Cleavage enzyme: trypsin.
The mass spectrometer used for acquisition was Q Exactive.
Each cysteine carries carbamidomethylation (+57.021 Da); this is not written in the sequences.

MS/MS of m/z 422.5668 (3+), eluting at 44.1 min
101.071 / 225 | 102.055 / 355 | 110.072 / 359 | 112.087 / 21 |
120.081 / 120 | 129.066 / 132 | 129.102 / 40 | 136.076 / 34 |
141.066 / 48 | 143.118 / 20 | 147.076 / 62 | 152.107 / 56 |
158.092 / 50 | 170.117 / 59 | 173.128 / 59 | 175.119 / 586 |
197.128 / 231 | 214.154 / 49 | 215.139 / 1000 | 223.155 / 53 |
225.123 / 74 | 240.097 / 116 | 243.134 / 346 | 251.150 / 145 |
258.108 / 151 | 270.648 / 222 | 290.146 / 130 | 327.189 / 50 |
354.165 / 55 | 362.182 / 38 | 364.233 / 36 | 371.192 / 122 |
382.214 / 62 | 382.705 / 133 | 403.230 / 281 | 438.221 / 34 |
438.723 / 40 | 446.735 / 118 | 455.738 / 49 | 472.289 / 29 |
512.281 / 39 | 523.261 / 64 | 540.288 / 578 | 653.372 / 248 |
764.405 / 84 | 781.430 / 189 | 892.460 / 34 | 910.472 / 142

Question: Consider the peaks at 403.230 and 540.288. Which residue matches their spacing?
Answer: The step is 137.058; histidine (H) has residue mass 137.059 and matches it.

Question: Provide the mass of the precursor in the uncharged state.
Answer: Result 1264.679 Da; calc: (m/z − 1.00728) × 3.

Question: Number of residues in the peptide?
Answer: Its length is 10 residues.

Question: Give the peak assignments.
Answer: 215.139 a2, 175.119 y1, 540.288 y4, 110.072 Imm-H, 102.055 Imm-E, 243.134 b2, 403.230 y3, 653.372 y5, 101.071 Imm-Q, 270.648 y4^2, 781.430 y6, 258.108 int(EQ), 251.150 int(IH), 910.472 y7, 382.705 y6-NH3^2, 290.146 y2, 371.192 int(LEQ), 446.735 y7-H2O^2, 240.097 int(EQ-H2O), 764.405 y6-NH3, 225.123 b2-H2O, 523.261 y4-NH3, 382.214 y6-H2O^2, 223.155 int(IH-CO), 158.092 y1-NH3, 327.189 y5^2, 455.738 y7^2, 512.281 y8^2, 364.233 int(IHL), 892.460 y7-H2O, 112.087 Imm-R-NH3

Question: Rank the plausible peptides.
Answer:
* LELEQIHLDR (99%)

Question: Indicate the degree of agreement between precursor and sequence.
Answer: The expected m/z is 422.5665, making the error +0.8 ppm.

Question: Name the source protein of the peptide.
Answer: Transaldolase (tal, Q5N127, Synechococcus sp.), residues 275 to 284; number of other genes with the same peptide: 1.